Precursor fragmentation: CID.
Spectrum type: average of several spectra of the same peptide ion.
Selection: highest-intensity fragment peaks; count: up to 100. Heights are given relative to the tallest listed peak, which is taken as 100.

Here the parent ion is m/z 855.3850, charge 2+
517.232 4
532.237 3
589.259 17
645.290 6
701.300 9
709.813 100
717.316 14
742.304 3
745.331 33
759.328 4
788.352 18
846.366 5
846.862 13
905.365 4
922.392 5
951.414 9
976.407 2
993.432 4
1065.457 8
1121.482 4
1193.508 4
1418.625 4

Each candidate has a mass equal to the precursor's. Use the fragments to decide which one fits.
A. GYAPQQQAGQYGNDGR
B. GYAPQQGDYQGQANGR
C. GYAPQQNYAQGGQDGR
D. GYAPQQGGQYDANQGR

C fits best. Count of matched b and y ions: 7 for A, 7 for B, 16 for C and 9 for D.

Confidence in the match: 0.99
Annotation: 532.237 = y5 | 589.259 = y6 | 717.316 = y7 | 788.352 = y8 | 951.414 = y9 | 1065.457 = y10 | 1193.508 = y11 | 1418.625 = y13 | 709.813 = y13(2+) | 745.331 = y14(2+) | 517.232 = b5 | 645.290 = b6 | 759.328 = b7 | 922.392 = b8 | 993.432 = b9 | 1121.482 = b10 | 701.300 = y13-17(2+) | 742.304 = b7-17 | 905.365 = b8-17 | 976.407 = b9-17 | 846.366 = precursor-18(2+) | 846.862 = precursor-17(2+)